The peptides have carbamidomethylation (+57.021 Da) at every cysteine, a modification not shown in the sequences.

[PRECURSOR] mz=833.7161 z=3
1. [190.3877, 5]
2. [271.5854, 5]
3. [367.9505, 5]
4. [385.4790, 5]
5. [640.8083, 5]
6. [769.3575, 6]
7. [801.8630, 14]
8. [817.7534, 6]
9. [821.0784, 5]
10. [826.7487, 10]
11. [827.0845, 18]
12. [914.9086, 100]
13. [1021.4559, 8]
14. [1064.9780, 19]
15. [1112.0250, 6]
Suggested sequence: LEQSNVPEGPGSGTGDESSGPRGER
Confidence: low
Annotation: 914.9086 (y(19)++), 1064.9780 (y(22)++), 801.8630 (y(17)++), 1021.4559 (y(21)++)

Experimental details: Organisms in this study: Homo sapiens and Mus musculus. Recorded for this sample: strain: C57BL/6; material: cerebellum; genotype: wild type; extract: whole tissue lysate (8 M urea); method: Orbitrap Exploris 480. The proteins underwent trypsin digestion. Fragmentation method: HCD.